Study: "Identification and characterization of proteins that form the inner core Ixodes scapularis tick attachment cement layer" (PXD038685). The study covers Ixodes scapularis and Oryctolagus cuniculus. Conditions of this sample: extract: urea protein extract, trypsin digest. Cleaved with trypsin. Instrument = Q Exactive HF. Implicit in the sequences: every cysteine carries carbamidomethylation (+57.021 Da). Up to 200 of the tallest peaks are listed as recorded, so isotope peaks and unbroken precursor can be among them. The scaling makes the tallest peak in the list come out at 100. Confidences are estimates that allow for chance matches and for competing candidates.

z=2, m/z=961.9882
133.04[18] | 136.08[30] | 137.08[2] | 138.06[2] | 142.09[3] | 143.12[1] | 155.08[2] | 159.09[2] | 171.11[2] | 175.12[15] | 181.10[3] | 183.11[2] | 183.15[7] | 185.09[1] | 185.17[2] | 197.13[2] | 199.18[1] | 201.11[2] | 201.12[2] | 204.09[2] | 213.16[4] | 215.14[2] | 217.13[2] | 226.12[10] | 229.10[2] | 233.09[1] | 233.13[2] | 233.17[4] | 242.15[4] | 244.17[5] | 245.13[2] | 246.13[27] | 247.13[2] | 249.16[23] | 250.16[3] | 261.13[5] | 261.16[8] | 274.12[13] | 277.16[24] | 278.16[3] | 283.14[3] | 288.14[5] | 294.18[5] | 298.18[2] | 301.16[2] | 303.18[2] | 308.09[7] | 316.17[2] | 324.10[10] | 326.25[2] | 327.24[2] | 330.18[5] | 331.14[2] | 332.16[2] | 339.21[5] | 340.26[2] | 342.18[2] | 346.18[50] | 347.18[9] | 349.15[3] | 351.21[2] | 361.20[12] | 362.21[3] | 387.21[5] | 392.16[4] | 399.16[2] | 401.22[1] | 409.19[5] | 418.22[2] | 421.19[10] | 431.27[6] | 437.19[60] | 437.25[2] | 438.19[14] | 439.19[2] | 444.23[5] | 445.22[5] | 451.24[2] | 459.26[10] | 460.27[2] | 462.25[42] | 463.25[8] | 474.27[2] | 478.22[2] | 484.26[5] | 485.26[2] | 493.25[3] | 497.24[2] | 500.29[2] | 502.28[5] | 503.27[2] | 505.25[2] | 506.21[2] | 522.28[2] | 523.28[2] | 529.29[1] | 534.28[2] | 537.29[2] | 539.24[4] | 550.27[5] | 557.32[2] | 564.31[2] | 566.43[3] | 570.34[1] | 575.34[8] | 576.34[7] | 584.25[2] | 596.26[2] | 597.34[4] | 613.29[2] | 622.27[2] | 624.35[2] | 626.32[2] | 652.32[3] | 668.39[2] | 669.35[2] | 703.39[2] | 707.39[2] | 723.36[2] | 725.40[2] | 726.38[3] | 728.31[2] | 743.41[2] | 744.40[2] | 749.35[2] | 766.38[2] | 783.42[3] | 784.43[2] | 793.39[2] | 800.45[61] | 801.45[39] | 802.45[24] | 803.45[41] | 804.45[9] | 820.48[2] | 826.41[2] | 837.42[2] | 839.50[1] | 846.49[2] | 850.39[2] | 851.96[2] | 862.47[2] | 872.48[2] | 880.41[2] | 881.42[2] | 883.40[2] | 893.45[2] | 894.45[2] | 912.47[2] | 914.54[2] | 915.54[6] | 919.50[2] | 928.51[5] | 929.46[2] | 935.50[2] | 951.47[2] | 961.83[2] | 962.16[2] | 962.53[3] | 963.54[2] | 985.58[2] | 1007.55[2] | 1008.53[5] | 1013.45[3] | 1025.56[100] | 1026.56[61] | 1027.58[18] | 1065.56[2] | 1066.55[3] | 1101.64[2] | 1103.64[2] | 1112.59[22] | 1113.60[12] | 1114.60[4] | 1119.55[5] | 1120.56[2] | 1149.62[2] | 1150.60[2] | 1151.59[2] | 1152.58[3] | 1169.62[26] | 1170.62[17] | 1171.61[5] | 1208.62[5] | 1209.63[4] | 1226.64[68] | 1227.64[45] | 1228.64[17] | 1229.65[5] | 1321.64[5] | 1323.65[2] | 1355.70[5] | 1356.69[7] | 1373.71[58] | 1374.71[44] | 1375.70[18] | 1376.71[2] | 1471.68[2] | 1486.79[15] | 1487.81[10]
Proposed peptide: LYCIFGGSPQPQITWR
Confidence: 99%
Precursor error: +5.7 ppm
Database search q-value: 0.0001
Order not fixed by the main ion series: L1-Y2
Assignments: [(133.04, "immonium C(cam)"), (136.08, "immonium Y"), (137.08, "immonium Y isotope"), (159.09, "immonium W"), (175.12, "y1+"), (185.09, "int(SP)"), (197.13, "int(IT-H2O)"), (215.14, "int(IT)"), (226.12, "int(PQ)"), (233.17, "int(IF-CO)"), (242.15, "int(QI)"), (246.13, "int(CI-CO)"), (247.13, "int(CI-CO) isotope"), (249.16, "a2+"), (250.16, "a2+ isotope"), (261.16, "int(IF)"), (274.12, "int(CI)"), (277.16, "b2+"), (278.16, "b2+ isotope"), (288.14, "int(TW)"), (324.10, "int(YC)"), (339.21, "int(PQI)"), (349.15, "int(FGGS)"), (361.20, "y2+"), (362.21, "y2+ isotope"), (401.22, "int(ITW)"), (409.19, "a3+"), (421.19, "int(CIF)"), (437.19, "b3+"), (438.19, "b3+ isotope"), (439.19, "b3+ 2nd isotope"), (451.24, "int(PQPQ)"), (462.25, "y3+"), (463.25, "y3+ isotope"), (522.28, "a4+"), (523.28, "a4+ isotope"), (550.27, "b4+"), (564.31, "int(PQPQI)"), (575.34, "y4+"), (576.34, "y4+ isotope"), (584.25, "int(YCIF)"), (703.39, "y5+"), (783.42, "y6-NH3+"), (784.43, "y6-NH3+ isotope"), (800.45, "y6+"), (801.45, "y6+ isotope"), (802.45, "y6+ 2nd isotope"), (880.41, "b8-H2O+"), (928.51, "y7+"), (1007.55, "y8-H2O+"), (1008.53, "y8-NH3+"), (1025.56, "y8+"), (1026.56, "y8+ isotope"), (1027.58, "y8+ 2nd isotope"), (1112.59, "y9+"), (1113.60, "y9+ isotope"), (1114.60, "y9+ 2nd isotope"), (1151.59, "y10-H2O+"), (1152.58, "y10-NH3+"), (1169.62, "y10+"), (1170.62, "y10+ isotope"), (1171.61, "y10+ 2nd isotope"), (1208.62, "y11-H2O+"), (1209.63, "y11-H2O+ isotope"), (1226.64, "y11+"), (1227.64, "y11+ isotope"), (1228.64, "y11+ 2nd isotope"), (1229.65, "y11+ 3rd isotope"), (1355.70, "y12-H2O+"), (1356.69, "y12-H2O+ isotope"), (1373.71, "y12+"), (1374.71, "y12+ isotope"), (1486.79, "y13+")]